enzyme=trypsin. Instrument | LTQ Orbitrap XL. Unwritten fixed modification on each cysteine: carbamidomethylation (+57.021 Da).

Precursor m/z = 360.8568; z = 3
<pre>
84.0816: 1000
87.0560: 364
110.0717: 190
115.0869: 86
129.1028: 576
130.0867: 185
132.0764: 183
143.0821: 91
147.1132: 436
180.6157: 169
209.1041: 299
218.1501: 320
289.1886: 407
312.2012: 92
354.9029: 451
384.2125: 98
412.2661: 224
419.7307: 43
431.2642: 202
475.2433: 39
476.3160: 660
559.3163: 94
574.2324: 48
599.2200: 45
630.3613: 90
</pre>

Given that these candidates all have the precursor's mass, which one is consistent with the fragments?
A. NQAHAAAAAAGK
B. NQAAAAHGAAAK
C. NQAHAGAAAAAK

Option C: NQAHAGAAAAAK.

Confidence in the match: firm, 99%
Identified fragments: imm(K-NH3) 84.0816 | a1+ 87.0560 | imm(H) 110.0717 | int AA-CO 115.0869 | y1-H2O+ 129.1028 | y1-NH3+ 130.0867 | int AA 143.0821 | y1+ 147.1132 | y4++ 180.6157 | int AH 209.1041 | y2+ 218.1501 | y3+ 289.1886 | y9++ 384.2125 | y10++ 419.7307 | y5+ 431.2642 | y11-NH3++ 475.2433 | y7+ 559.3163 | y8+ 630.3613